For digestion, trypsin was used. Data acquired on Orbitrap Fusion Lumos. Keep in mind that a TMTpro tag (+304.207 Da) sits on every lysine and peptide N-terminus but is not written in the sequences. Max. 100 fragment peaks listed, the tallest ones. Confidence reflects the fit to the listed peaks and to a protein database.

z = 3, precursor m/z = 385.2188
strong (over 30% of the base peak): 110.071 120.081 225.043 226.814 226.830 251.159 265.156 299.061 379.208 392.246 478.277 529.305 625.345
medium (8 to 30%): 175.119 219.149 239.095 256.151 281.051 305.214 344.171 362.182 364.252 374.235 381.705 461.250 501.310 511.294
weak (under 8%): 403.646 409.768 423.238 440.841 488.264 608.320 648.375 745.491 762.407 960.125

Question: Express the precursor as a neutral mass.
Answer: Computed: 1152.635 Da. Method: (m/z − 1.00728) × 3.

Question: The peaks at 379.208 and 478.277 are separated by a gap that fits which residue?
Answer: The residue mass of valine (V) is 99.068, which matches the gap of 99.069.

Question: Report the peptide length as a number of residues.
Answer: Residue count: 7.

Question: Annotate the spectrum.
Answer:
175.119 y1 +R
379.208 y3 +GF
478.277 y4 +V
625.345 y5 +F
762.407 y6 +H
381.705 y6++
392.246 b1 +S
529.305 b2 +H
265.156 b2++
362.182 y3-NH3
461.250 y4-NH3
608.320 y5-NH3
511.294 b2-H2O
256.151 b2-H2O++
364.252 a1
501.310 a2
648.375 a3
110.071 imm H
120.081 imm F
305.214 intact tag

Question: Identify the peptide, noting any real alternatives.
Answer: SHFVGFR 99%

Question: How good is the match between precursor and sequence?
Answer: Expected m/z 385.2194; deviation -1.6 ppm.

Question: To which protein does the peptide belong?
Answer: Peptidase C45 hydrolase domain-containing protein (Bd1988, Q6MLL9), residues 453 to 459.

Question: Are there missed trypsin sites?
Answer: No.